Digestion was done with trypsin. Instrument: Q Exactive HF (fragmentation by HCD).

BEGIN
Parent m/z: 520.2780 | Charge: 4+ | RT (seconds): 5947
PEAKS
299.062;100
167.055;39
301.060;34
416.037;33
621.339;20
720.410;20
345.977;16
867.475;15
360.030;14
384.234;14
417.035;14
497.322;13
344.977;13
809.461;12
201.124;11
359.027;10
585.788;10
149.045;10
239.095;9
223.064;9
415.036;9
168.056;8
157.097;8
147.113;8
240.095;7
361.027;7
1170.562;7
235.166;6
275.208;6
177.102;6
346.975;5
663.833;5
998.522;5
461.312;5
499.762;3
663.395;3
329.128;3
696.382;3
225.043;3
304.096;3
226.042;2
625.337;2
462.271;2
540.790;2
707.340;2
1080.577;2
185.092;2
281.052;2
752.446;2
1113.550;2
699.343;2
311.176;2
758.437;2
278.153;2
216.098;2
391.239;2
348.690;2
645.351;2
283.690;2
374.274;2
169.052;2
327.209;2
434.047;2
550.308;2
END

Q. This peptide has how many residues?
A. Its length is 19 residues.

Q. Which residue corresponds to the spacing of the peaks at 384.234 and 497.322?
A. The separation is 113.088, consistent with leucine or isoleucine (L/I) at residue mass 113.084.

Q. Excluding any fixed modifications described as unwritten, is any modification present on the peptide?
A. Reportable modification: yes; carbamidomethylation on C15.

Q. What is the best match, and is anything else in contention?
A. LNRLPSAGVGDMFVC(cam)SVKK
Probability: 99%
Competing matches: none close

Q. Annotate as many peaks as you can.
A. 147.113 = y1 | 216.098 = internal SAG | 275.208 = y2 | 304.096 = internal GDM | 311.176 = y5++ | 374.274 = y3 | 384.234 = b3 | 461.312 = y4 | 497.322 = b4 | 499.762 = y8++ | 540.790 = b11++ | 585.788 = y10++ | 621.339 = y5 | 663.395 = b6-H2O | 663.833 = y12++ | 699.343 = y13++ | 720.410 = y6 | 752.446 = b7 | 809.461 = b8 | 867.475 = y7 | 998.522 = y8 | 1080.577 = b11 | 1113.550 = y9 | 1170.562 = y10

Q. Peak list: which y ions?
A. y1, y2, y3, y4, y5, y6, y7, y8, y9, y10, y12 and y13.

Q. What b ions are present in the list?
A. b3, b4, b7, b8 and b11.

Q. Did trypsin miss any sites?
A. missed=2; after R3 and K18.